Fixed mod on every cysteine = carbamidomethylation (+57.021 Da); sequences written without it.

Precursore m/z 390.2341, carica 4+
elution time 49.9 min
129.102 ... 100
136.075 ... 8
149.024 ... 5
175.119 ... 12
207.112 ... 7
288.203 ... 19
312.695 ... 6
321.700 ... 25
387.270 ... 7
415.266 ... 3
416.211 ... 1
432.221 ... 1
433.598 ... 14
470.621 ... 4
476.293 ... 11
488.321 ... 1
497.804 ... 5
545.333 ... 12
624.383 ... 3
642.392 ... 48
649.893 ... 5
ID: MKTGKELKPGTVLR [very weak]; MKTGKELKPGTVIR [very weak]; MKTGKEIKPGTVLR [very weak]
Peak labels under the best match: y1 at 175.119; y2 at 288.203; y3 at 387.270; y4 at 488.321; y6 at 642.392; y6^2 at 321.700; y12^2 at 649.893; y12^3 at 433.598; y13^3 at 476.293; y6-18 at 624.383; y6-18^2 at 312.695; y9-18^2 at 497.804; int. KTGK at 415.266; int. TGKE at 416.211

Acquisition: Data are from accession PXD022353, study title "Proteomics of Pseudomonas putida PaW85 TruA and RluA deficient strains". This sample is of Pseudomonas putida KT2440 origin. Recorded for this sample: strain: PaW85 (KT2440 isogenic); material: whole cells; genotype: truA deletion; medium: M9 glucose + casamino acids; time: mid-log phase. The proteins had been digested by trypsin. The experiment used LTQ Orbitrap XL as its mass spectrometer.